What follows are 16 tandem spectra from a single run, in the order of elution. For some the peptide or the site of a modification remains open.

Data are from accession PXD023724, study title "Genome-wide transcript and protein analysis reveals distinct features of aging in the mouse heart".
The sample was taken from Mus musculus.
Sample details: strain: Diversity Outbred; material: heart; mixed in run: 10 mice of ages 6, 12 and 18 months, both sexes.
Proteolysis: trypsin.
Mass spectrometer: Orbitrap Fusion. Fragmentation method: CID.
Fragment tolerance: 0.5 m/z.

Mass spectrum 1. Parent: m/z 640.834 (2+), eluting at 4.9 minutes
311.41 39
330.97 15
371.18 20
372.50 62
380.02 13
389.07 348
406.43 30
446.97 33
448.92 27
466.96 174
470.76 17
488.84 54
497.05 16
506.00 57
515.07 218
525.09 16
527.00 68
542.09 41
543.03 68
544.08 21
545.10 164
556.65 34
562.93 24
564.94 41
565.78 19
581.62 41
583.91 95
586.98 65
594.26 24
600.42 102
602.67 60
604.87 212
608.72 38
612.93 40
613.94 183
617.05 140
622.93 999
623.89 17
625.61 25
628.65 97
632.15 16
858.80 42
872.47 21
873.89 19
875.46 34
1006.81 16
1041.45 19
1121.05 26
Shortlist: no confident match

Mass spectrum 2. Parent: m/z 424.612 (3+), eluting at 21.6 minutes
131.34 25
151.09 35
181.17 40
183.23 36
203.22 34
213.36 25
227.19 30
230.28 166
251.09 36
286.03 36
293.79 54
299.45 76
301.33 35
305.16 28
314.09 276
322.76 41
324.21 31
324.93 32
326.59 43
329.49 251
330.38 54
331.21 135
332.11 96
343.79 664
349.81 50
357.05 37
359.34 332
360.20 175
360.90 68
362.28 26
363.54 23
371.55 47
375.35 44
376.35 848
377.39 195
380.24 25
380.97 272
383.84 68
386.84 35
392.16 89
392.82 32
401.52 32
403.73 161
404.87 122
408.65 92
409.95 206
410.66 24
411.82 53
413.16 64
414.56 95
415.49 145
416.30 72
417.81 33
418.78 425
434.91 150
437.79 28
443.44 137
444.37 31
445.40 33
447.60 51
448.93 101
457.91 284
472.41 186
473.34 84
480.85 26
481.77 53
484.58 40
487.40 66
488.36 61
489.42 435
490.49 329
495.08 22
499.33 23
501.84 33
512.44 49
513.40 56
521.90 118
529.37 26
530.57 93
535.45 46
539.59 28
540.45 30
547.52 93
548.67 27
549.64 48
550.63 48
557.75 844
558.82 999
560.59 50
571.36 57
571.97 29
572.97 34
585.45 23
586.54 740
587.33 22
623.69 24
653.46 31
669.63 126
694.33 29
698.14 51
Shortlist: {"(tmt)-VNSRPIK(tmt)": "85%", "something unlisted": "15%"}
Labelled peaks:
m/z 376.35: y1
m/z 586.54: y3
m/z 343.79: b4++
m/z 489.42: y2
m/z 418.78: precursor-H2O+++
m/z 359.34: y1-NH3
m/z 377.39: y1 13C
m/z 472.41: y6++ or y2-NH3
m/z 415.49: y5++ or a2
m/z 443.44: b2
m/z 448.93: b6++
m/z 530.57: b3
m/z 301.33: a1
m/z 444.37: b2 13C

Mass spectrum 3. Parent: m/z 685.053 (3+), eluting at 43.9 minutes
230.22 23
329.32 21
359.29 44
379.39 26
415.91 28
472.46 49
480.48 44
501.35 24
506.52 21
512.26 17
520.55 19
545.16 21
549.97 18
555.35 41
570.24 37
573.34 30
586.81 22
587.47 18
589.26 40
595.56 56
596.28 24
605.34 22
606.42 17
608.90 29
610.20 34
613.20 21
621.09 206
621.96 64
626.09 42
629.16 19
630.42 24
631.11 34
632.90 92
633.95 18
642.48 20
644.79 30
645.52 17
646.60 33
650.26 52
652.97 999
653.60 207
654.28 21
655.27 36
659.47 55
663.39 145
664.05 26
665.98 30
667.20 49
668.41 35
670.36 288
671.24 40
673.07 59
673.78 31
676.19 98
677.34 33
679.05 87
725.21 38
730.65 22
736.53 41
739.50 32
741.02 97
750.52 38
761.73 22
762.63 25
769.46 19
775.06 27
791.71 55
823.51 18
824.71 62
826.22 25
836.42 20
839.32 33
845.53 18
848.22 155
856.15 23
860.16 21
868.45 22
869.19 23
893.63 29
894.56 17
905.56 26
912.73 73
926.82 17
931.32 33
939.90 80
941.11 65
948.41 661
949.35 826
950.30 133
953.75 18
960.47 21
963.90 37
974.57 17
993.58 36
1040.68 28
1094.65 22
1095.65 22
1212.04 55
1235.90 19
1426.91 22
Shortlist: no confident match

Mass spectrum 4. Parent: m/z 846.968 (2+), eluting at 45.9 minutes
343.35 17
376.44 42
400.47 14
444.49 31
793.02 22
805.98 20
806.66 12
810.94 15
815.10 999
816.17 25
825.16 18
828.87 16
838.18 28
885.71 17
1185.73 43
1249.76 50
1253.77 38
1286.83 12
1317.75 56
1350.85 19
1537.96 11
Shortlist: {"(tmt)-LTPSQEAM(ox)VDK(tmt)": "90%"}
Labelled peaks:
m/z 1317.75: b10
m/z 1249.76: y9
m/z 1185.73: b9-NH3
m/z 376.44: y1
m/z 444.49: b2
m/z 838.18: precursor-H2O++
m/z 1350.85: y10
m/z 343.35: b1
m/z 885.71: b6

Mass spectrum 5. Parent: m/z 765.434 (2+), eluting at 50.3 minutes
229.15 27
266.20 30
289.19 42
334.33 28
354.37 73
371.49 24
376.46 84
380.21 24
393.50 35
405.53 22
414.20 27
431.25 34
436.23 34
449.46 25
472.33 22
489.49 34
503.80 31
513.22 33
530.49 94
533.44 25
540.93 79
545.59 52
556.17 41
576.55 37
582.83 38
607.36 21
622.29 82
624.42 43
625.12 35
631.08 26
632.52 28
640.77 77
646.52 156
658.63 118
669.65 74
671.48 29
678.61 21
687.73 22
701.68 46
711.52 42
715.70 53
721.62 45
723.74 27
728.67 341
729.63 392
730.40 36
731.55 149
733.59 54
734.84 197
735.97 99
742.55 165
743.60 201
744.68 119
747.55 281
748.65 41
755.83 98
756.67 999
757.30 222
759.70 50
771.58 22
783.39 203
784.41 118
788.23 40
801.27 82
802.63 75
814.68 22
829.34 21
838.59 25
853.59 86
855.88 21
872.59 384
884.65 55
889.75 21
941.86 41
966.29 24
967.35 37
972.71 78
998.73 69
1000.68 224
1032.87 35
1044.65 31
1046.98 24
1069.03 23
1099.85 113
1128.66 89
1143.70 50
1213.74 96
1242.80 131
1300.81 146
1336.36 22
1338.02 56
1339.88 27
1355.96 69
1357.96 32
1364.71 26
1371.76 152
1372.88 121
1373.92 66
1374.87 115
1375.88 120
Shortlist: {"(tmt)-SNTNLLQQNLR": "99%"}
Labelled peaks:
m/z 756.67: precursor-H2O++
m/z 872.59: b6
m/z 1000.68: b7
m/z 742.55: b5-NH3
m/z 646.52: b4
m/z 731.55: a5
m/z 1242.80: b9
m/z 658.63: y5
m/z 1099.85: y9
m/z 1213.74: y10
m/z 530.49: y4
m/z 1128.66: b8
m/z 972.71: a7
m/z 1355.96: b10
m/z 998.73: y8
m/z 884.65: y7
m/z 759.70: b5
m/z 771.58: y6

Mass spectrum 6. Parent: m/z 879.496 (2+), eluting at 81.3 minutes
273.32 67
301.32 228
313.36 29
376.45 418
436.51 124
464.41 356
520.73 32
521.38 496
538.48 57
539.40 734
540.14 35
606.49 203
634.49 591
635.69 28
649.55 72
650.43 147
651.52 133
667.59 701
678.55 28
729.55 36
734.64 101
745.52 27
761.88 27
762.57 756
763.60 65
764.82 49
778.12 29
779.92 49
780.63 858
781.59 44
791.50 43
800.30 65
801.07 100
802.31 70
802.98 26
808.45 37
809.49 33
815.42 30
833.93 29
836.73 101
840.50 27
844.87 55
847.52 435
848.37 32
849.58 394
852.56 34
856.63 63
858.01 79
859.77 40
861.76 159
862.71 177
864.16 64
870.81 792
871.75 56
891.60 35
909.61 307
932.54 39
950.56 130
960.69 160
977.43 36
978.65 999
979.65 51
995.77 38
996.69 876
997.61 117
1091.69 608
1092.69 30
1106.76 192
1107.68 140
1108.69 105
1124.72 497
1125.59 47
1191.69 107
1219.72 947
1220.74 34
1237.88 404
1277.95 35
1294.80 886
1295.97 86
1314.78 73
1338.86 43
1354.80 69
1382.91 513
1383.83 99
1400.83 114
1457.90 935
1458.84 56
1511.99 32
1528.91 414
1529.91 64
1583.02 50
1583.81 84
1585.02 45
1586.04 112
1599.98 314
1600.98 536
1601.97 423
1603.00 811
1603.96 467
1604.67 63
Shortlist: {"(tmt)-AYGLQSELQYK(tmt)": "99%"}
Labelled peaks:
m/z 978.65: b7
m/z 1219.72: b9
m/z 1457.90: y10
m/z 1294.80: y9
m/z 996.69: y6
m/z 780.63: y4
m/z 870.81: precursor-H2O++
m/z 762.57: b5
m/z 539.40: y2
m/z 667.59: y3
m/z 1091.69: b8
m/z 634.49: b4
m/z 1382.91: b10
m/z 1124.72: y7
m/z 521.38: b3
m/z 376.45: y1
m/z 1237.88: y8
m/z 849.58: b6
m/z 464.41: b2
m/z 909.61: y5
m/z 301.32: b1
m/z 606.49: a4
m/z 1106.76: y7-H2O
m/z 960.69: b7-H2O
m/z 650.43: y3-NH3
m/z 950.56: a7
m/z 436.51: a2
m/z 997.61: y6 13C
m/z 1191.69: a9
m/z 734.64: a5
m/z 1383.83: b10 13C
m/z 1295.97: y9 13C
m/z 649.55: y3-H2O
m/z 1354.80: a10
m/z 273.32: a1
m/z 1458.84: y10 13C
m/z 1125.59: y7 13C
m/z 781.59: y4 13C
m/z 729.55: y10++
m/z 891.60: y5-H2O
m/z 1092.69: b8 13C
m/z 745.52: b5-NH3

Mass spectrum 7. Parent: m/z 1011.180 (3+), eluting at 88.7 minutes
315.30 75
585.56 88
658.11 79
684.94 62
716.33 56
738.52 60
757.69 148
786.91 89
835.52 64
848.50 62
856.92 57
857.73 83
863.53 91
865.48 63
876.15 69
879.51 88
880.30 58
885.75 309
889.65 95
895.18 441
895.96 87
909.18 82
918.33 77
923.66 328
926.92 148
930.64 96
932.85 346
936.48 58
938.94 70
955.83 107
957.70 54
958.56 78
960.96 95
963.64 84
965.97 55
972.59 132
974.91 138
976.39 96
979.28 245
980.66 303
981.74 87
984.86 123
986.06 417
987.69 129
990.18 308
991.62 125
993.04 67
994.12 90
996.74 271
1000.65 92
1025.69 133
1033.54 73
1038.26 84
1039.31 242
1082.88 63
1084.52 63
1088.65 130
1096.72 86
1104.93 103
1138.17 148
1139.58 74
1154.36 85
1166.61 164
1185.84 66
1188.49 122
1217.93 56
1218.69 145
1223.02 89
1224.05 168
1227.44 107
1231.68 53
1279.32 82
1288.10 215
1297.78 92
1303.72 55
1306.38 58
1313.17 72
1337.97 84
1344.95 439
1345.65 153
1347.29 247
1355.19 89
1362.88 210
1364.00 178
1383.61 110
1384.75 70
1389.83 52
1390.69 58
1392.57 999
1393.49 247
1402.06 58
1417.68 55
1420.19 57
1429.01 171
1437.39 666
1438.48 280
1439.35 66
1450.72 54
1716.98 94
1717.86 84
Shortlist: unassigned

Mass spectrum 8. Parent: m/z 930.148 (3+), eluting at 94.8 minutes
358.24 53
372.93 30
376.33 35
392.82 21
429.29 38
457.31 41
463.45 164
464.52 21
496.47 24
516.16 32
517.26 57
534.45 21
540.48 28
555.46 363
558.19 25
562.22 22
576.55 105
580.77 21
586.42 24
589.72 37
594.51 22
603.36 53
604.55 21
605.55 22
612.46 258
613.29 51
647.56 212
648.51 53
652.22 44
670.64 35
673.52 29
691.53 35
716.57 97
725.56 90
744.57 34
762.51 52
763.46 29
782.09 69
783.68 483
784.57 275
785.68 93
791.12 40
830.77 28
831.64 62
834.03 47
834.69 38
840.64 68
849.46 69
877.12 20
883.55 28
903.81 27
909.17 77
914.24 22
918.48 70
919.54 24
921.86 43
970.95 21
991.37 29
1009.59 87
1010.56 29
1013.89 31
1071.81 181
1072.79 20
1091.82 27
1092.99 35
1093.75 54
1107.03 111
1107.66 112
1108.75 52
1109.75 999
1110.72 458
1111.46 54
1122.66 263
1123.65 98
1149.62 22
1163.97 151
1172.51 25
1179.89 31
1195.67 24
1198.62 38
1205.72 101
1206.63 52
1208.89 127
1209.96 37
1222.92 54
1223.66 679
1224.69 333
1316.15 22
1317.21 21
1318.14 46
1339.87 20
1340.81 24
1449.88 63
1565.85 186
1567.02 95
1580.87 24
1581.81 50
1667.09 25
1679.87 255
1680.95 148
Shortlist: {"(tmt)-DTASSASC(cam)LTPEMVPEVHAISK(tmt)": "99%"}
Labelled peaks:
m/z 1109.75: y8
m/z 1223.66: b10
m/z 783.68: y12++
m/z 1110.72: y8 13C
m/z 555.46: y8++
m/z 1224.69: b10 13C
m/z 784.57: y5
m/z 1122.66: b9
m/z 612.46: b10++
m/z 1679.87: b14
m/z 647.56: y4
m/z 1565.85: y12
m/z 1071.81: b18++
m/z 463.45: y2
m/z 1163.97: b20++
m/z 1680.95: b14 13C
m/z 1208.89: y9
m/z 1107.03: b19++
m/z 576.55: y3
m/z 1205.72: b10-H2O
m/z 1123.65: b9 13C
m/z 716.57: b12-H2O++
m/z 1567.02: y12 13C
m/z 785.68: y5 13C
m/z 725.56: b12++
m/z 1009.59: b8
m/z 849.46: b7
m/z 840.64: b14++
m/z 1449.88: b12
m/z 1222.92: y21++
m/z 648.51: y4 13C
m/z 762.51: b6
m/z 1206.63: b10-H2O 13C
m/z 834.03: y13++
m/z 1209.96: y9 13C
m/z 376.33: y1
m/z 691.53: b5
m/z 744.57: b6-H2O
m/z 1010.56: b8 13C
m/z 673.52: b5-H2O
m/z 763.46: b6 13C
m/z 1091.82: y8-H2O
m/z 1667.09: y13
m/z 1580.87: b13
m/z 586.42: b4-H2O
m/z 464.52: y2 13C
m/z 1339.87: y10

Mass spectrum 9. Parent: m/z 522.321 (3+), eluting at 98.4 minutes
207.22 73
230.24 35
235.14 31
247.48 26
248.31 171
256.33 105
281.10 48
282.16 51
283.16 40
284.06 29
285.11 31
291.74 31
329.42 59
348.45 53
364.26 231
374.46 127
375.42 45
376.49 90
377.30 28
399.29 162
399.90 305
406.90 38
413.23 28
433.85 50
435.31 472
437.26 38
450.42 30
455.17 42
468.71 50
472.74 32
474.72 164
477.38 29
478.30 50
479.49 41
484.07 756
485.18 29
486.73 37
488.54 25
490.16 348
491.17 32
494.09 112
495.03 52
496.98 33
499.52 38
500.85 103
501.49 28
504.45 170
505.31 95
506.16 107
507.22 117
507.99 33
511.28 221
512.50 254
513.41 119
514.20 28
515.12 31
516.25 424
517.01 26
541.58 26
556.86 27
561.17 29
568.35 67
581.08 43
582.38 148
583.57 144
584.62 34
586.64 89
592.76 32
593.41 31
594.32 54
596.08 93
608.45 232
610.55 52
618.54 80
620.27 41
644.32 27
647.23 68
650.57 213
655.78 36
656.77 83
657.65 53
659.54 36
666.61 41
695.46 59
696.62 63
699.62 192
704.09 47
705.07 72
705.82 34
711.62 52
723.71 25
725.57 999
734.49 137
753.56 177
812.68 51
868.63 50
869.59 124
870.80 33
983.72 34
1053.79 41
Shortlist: not identified

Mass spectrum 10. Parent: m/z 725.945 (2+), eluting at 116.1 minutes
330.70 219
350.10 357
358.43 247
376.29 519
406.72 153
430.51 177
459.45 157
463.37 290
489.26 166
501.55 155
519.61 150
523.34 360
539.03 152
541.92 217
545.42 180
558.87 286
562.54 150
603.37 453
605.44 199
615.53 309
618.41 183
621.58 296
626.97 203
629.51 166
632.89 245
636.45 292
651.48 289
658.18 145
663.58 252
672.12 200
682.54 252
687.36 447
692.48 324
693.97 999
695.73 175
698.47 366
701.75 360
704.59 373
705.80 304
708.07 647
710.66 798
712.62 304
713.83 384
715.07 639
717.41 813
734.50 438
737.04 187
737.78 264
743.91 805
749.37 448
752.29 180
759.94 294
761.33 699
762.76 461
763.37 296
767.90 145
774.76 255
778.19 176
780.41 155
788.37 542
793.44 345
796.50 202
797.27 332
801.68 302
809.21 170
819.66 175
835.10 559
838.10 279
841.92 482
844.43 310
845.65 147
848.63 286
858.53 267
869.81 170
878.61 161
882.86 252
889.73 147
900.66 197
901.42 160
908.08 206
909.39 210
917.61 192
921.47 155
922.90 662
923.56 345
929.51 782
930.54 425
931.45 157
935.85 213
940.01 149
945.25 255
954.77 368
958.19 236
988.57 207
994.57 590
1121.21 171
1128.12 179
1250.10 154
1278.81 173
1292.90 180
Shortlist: {"(tmt)-QVFLATWK(tmt)": "65%", "something unlisted": "35%"}
Labelled peaks:
m/z 994.57: y6
m/z 788.37: b5
m/z 376.29: y1
m/z 734.50: y4

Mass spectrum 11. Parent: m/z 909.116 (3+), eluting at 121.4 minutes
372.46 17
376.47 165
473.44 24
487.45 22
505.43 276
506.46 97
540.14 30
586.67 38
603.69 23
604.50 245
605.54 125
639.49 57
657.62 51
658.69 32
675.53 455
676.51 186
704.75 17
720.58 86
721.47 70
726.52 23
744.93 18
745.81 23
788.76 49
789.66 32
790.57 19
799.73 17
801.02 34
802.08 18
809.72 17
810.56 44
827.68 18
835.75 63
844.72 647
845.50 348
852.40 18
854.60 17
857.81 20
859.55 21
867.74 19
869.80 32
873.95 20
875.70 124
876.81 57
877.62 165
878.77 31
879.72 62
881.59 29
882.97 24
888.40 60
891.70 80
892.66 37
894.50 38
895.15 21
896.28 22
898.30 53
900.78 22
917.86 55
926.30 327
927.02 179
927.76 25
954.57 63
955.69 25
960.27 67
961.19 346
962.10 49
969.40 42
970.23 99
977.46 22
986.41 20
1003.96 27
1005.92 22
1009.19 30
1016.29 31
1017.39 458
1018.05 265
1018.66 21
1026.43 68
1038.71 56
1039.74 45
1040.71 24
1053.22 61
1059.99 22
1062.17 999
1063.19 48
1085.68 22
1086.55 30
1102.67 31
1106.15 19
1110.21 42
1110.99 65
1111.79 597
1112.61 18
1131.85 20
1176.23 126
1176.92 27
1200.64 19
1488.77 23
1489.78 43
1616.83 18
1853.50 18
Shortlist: {"(tmt)-LDYVSM(ox)MC(cam)NEQAYSIAVEK(tmt)": "50%", "(tmt)-LDYVSMM(ox)C(cam)NEQAYSIAVEK(tmt)": "45%"}
Same sequence; the site is what is uncertain.
Labelled peaks (top candidate):
m/z 844.72: b12++
m/z 1017.39: b15-H2O++
m/z 675.53: y4
m/z 926.30: b13++
m/z 505.43: y2
m/z 604.50: y3
m/z 676.51: y4 13C
m/z 376.47: y1
m/z 877.62: y13-H2O++
m/z 605.54: y3 13C
m/z 875.70: y6
m/z 506.46: y2 13C
m/z 720.58: b4
m/z 960.27: y14++
m/z 954.57: b6
m/z 876.81: y6 13C
m/z 1038.71: y7
m/z 657.62: y4-H2O
m/z 788.76: y5
m/z 1039.74: y7 13C
m/z 789.66: y5 13C
m/z 955.69: b6 13C
m/z 1488.77: b10
m/z 1085.68: b7
m/z 487.45: y2-H2O
m/z 1616.83: b11

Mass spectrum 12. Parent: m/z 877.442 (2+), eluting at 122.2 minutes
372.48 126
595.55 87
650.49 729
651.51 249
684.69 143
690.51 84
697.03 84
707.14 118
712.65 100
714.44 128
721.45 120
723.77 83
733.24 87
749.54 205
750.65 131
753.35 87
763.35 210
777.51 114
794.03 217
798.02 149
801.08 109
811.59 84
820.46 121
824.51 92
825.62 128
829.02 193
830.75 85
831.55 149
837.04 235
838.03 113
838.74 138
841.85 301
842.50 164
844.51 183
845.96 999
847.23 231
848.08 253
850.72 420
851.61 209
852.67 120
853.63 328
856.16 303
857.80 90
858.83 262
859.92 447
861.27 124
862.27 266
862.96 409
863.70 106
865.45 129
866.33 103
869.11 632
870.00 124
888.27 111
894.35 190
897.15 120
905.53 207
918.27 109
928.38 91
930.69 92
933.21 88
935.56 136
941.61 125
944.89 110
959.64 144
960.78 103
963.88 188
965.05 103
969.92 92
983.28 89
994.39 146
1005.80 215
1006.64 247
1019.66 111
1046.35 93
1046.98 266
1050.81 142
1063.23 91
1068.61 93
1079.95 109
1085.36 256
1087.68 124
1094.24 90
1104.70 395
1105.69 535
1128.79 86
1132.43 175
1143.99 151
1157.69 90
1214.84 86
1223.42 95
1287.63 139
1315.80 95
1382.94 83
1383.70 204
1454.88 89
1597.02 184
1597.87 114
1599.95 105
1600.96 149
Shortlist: {"(tmt)-AAYDVSSFSFFQR": "65%", "something unlisted": "35%"}
Labelled peaks:
m/z 650.49: b4
m/z 1104.70: y9
m/z 651.51: b4 13C
m/z 905.53: b7-H2O
m/z 749.54: b5
m/z 831.55: y6
m/z 372.48: b2
m/z 1087.68: y9-NH3
m/z 721.45: a5
m/z 1157.69: b9
m/z 1382.94: y11

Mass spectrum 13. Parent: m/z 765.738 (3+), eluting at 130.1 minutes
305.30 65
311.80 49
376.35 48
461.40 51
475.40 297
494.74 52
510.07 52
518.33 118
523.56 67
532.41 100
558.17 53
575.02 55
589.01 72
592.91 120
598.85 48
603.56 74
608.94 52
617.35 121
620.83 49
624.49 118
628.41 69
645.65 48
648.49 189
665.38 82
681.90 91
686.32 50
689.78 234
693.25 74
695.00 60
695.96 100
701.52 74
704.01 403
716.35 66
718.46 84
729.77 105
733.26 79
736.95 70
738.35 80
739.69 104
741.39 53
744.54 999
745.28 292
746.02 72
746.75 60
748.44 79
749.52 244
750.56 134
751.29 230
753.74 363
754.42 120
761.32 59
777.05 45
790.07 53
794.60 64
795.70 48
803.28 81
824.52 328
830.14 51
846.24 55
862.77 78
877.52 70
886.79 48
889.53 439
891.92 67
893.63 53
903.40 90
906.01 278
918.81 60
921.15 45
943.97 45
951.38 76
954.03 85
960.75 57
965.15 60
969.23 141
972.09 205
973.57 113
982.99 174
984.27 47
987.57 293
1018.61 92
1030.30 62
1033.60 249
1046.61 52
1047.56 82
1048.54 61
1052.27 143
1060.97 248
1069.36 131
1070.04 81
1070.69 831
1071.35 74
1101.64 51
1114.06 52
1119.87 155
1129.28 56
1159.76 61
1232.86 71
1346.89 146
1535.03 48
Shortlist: {"(tmt)-TSFRVENLTEGAIYYFR": "99%"}
Labelled peaks:
m/z 744.54: y5-NH3
m/z 889.53: y7
m/z 704.01: b10++
m/z 824.52: b13++
m/z 475.40: b6++
m/z 987.57: b15++
m/z 906.01: b14++
m/z 648.49: y4
m/z 982.99: y16++
m/z 1119.87: y9
m/z 1346.89: y11
m/z 1052.27: b16-H2O++
m/z 532.41: b7++
m/z 1018.61: y8
m/z 738.35: y12++
m/z 589.01: b8++
m/z 1232.86: y10
m/z 305.30: y2-NH3
m/z 510.07: y8++
m/z 1535.03: b12

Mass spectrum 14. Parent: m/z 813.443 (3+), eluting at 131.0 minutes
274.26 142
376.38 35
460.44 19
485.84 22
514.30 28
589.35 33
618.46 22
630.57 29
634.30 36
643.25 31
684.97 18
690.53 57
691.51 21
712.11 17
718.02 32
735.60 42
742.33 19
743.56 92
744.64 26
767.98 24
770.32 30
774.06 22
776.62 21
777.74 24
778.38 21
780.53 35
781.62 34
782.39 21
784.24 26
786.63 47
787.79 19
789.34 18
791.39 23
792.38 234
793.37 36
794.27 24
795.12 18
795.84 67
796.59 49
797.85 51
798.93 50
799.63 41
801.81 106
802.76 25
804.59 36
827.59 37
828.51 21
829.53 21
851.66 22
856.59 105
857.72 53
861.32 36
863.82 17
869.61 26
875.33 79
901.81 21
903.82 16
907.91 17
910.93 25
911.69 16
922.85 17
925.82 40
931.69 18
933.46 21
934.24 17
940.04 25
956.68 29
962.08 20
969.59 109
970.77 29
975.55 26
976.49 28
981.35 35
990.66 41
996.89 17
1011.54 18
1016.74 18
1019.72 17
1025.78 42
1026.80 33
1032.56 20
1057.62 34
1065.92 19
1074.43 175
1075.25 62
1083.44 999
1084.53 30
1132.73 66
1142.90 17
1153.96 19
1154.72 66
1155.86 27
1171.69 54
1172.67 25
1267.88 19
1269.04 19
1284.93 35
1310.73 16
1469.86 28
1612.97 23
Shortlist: {"(tmt)-LSAELLLGQLNTEHTEADVR": "99%"}
Labelled peaks:
m/z 1083.44: b18++
m/z 792.38: y14++
m/z 1074.43: b18-H2O++ or b18-NH3++
m/z 274.26: y2
m/z 969.59: y17++ or b7
m/z 856.59: b6
m/z 743.56: b5
m/z 1154.72: b9
m/z 1132.73: b19++
m/z 690.53: y6
m/z 1171.69: y10
m/z 857.72: b6 13C
m/z 735.60: y13++
m/z 1025.78: b17++
m/z 827.59: y7
m/z 1057.62: y9
m/z 589.35: y5
m/z 630.57: b4
m/z 1469.86: y13
m/z 1155.86: b9 13C
m/z 744.64: b5 13C
m/z 1172.67: y10 13C
m/z 828.51: y7 13C
m/z 1267.88: b10

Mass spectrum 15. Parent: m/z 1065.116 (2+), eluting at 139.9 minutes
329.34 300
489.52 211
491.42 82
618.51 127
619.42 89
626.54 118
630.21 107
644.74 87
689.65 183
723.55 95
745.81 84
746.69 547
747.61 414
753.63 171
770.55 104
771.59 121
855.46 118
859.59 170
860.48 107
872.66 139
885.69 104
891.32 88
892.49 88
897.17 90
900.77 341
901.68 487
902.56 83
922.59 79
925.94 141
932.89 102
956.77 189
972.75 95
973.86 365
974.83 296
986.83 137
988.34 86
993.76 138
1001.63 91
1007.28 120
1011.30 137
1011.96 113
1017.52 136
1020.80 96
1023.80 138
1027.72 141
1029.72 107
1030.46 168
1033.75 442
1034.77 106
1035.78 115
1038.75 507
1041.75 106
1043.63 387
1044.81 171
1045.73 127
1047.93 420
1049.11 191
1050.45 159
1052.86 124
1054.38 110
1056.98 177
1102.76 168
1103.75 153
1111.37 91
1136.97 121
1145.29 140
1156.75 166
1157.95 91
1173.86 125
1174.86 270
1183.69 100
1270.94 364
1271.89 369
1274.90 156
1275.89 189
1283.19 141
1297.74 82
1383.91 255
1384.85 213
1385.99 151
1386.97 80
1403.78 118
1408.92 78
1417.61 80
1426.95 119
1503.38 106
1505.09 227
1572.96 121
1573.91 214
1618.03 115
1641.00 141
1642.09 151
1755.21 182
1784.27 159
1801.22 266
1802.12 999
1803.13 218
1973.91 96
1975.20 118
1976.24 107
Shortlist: {"(tmt)-VPSLTQTAENIGAELK(tmt)": "99%"}
Labelled peaks:
m/z 746.69: y5
m/z 973.86: y7
m/z 1270.94: b10
m/z 329.34: b1
m/z 1801.22: y15
m/z 1383.91: b11
m/z 1384.85: b11 13C
m/z 489.52: y2
m/z 956.77: b7
m/z 689.65: y4
m/z 1102.76: y8
m/z 1156.75: b9
m/z 1274.90: y10
m/z 1642.09: b14 13C
m/z 1641.00: b14
m/z 1027.72: b8
m/z 618.51: y3
m/z 1173.86: y9
m/z 626.54: b4

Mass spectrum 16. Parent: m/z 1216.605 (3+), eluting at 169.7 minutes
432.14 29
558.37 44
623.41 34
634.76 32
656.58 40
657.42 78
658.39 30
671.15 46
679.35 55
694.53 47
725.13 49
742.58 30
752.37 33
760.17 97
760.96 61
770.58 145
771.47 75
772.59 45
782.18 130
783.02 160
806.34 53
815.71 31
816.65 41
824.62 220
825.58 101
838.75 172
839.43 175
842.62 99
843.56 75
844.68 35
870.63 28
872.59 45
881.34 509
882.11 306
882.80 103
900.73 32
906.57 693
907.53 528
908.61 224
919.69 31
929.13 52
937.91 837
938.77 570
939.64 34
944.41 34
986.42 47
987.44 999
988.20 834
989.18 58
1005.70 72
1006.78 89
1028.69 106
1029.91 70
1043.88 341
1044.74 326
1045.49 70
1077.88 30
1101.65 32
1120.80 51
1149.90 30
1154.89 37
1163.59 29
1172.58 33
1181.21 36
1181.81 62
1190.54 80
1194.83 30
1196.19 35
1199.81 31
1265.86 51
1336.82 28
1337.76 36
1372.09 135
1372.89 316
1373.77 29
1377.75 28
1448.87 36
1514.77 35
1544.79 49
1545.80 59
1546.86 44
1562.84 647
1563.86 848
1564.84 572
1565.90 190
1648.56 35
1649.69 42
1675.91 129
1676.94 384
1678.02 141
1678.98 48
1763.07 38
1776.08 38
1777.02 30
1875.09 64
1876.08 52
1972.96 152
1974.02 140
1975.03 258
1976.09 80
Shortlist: {"(tmt)-AQNLWGESTC(cam)AAELLVLPEDTDVPDASC(cam)K(tmt)": "90%"}
Labelled peaks:
m/z 987.44: b16++
m/z 937.91: b15++
m/z 906.57: y6
m/z 1562.84: y12
m/z 881.34: b14++
m/z 1043.88: b17++
m/z 824.62: b5-H2O or b13++
m/z 838.75: y13++
m/z 1972.96: b16
m/z 1974.02: b16 13C
m/z 1372.09: b23++
m/z 782.18: y12++
m/z 1675.91: y13
m/z 1028.69: b7
m/z 842.62: b5
m/z 760.17: b12++
m/z 1005.70: y7
m/z 1545.80: y12-NH3
m/z 1120.80: y8
m/z 694.53: y4
m/z 1546.86: y12-NH3 13C
m/z 656.58: b4
m/z 623.41: y3
m/z 1336.82: y10